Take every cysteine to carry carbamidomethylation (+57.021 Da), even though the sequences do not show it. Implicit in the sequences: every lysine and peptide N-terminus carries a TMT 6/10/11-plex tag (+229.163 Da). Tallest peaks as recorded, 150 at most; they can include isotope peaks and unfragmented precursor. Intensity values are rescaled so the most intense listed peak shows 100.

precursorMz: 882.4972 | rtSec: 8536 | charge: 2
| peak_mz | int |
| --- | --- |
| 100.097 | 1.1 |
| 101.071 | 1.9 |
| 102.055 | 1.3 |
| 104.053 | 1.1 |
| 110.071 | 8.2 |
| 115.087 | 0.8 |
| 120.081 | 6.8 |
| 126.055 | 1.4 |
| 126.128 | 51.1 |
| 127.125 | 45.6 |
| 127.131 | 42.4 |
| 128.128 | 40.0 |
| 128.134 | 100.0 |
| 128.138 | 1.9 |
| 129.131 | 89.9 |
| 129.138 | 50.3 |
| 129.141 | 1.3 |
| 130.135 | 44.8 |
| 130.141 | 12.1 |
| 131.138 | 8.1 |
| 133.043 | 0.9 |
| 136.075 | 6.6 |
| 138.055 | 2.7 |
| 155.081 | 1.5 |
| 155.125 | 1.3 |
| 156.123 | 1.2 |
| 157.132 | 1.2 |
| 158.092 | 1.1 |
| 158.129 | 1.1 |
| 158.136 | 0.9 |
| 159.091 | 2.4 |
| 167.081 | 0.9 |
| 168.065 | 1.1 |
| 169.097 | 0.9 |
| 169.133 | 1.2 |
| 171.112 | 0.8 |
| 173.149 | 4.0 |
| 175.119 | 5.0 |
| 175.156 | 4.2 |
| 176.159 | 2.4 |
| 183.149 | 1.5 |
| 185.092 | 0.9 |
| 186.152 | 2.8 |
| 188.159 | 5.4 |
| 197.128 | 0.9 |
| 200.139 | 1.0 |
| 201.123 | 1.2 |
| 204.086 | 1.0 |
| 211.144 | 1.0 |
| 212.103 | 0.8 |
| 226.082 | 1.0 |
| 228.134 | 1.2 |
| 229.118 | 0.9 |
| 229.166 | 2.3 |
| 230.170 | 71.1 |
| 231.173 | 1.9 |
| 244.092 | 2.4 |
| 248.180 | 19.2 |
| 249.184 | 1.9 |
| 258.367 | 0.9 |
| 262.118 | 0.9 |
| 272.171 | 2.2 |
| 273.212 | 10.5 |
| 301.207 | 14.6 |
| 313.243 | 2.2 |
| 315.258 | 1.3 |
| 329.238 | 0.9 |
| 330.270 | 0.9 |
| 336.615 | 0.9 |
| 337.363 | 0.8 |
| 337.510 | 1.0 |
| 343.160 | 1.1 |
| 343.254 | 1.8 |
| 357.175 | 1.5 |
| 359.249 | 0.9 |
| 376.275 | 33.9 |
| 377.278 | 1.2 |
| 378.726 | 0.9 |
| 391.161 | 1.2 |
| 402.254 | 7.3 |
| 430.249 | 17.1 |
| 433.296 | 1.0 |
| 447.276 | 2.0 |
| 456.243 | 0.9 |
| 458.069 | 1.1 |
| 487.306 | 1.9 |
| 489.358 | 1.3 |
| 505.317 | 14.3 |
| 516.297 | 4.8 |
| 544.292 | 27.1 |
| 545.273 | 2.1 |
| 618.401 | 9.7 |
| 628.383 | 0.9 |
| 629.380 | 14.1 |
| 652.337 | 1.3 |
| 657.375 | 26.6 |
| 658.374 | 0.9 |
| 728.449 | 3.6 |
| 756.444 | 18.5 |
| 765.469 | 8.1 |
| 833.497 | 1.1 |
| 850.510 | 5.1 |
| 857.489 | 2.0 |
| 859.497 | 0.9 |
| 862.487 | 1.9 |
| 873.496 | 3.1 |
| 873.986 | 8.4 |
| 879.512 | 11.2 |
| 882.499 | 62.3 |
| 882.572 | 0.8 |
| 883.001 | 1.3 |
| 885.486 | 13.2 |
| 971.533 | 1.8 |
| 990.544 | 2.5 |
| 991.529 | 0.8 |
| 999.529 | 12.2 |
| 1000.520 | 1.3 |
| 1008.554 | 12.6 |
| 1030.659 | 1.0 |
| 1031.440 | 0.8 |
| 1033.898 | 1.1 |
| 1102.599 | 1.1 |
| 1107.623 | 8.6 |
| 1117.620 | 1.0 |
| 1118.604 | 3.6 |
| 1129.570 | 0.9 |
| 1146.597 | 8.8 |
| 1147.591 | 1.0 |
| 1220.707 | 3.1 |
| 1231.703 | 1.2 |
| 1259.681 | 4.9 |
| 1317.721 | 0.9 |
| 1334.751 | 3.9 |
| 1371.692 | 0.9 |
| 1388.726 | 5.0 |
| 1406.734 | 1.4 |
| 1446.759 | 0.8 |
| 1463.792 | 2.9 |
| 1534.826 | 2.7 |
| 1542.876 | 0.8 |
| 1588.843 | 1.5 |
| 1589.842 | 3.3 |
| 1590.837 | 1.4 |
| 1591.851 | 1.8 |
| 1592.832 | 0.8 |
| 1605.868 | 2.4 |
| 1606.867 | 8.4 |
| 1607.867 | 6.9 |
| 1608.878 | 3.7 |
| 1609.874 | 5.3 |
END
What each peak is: [(376.275, "y1"), (505.317, "y2"), (618.401, "y3"), (765.469, "y4"), (879.512, "y5"), (1008.554, "y6"), (1107.623, "y7"), (1220.707, "y8"), (1334.751, "y9"), (1463.792, "y10"), (301.207, "b1"), (430.249, "b2"), (544.292, "b3"), (657.375, "b4"), (756.444, "b5"), (885.486, "b6"), (999.529, "b7"), (1146.597, "b8"), (1259.681, "b9"), (1388.726, "b10"), (359.249, "y1-NH3"), (487.306, "y2-H2O"), (862.487, "y5-NH3"), (990.544, "y6-H2O"), (991.529, "y6-NH3"), (1317.721, "y9-NH3"), (1446.759, "y10-NH3"), (1129.570, "b8-NH3"), (1371.692, "b10-NH3"), (273.212, "a1"), (402.254, "a2"), (516.297, "a3"), (629.380, "a4"), (728.449, "a5"), (857.489, "a6"), (971.533, "a7"), (1118.604, "a8"), (873.496, "precursor-H2O^2"), (873.986, "precursor-NH3^2"), (882.499, "precursor^2"), (200.139, "internal NL-CO"), (201.123, "internal VE-CO"), (226.082, "internal EN-H2O"), (228.134, "internal NL"), (229.118, "internal VE"), (244.092, "internal EN"), (262.118, "internal NF"), (343.160, "internal VEN"), (357.175, "internal ENL"), (391.161, "internal ENF"), (456.243, "internal ENLV"), (102.055, "imm E"), (120.081, "imm F"), (230.170, "tag ion"), (126.128, "tag reporter"), (127.125, "tag reporter"), (127.131, "tag reporter"), (128.128, "tag reporter"), (128.134, "tag reporter"), (128.138, "tag reporter"), (129.131, "tag reporter"), (129.138, "tag reporter"), (129.141, "tag reporter"), (130.135, "tag reporter"), (130.141, "tag reporter"), (131.138, "tag reporter"), (231.173, "tag ion M+1"), (377.278, "y1 M+1"), (658.374, "b4 M+1"), (883.001, "precursor^2 M+1"), (1147.591, "b8 M+1")]
Putative peptide: AENLVENFLEK
Assignment confidence: confident, 99%
Not ruled out: none found
Modified residues: only the fixed ones | Precursor mass error: -4.1 ppm | Share of listed intensity explained: 85% | Protein match: Caspase-12 (Casp12, O08736) | Residues: 55-65

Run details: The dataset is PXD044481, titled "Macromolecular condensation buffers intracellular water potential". Sample from Mus musculus. Sample details: material: primary lung fibroblasts; tmt channels: control, hypoosmotic, hyperosmotic, low temperature, high temperature (duplicates) mixed in one run. The protease here was trypsin. Precursors were fragmented using HCD; instrument: Q Exactive.